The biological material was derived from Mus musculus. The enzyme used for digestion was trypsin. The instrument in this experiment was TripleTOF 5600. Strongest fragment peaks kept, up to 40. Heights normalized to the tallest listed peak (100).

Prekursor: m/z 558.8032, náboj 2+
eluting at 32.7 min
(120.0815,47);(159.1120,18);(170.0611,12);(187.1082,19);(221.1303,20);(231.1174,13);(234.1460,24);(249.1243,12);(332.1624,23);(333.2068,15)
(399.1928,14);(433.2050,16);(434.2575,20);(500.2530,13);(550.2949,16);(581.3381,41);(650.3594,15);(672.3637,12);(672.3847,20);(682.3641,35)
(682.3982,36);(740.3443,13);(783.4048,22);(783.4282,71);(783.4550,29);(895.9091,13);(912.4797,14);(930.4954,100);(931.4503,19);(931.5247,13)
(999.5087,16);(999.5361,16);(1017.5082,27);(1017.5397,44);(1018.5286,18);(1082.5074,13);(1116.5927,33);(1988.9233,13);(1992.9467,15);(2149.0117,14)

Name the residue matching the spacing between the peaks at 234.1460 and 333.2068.
The residue matching the gap of 99.0608 is valine (V), residue mass 99.0684.

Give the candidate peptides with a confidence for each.
VSFTTFTVSK (90%)

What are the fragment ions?
y2: 234.1460
y3: 333.2068
y4: 434.2575
y5: 581.3381
y6: 682.3641
y7: 783.4282
y8: 930.4954
y9: 1017.5397
b2: 187.1082
y8-H2O: 912.4797
y9-H2O: 999.5087
y9-H2O++: 500.2530
a2: 159.1120
parent-NH3++: 550.2949
parent: 1116.5927
FT-CO internal: 221.1303
FT internal: 249.1243
immonium F: 120.0815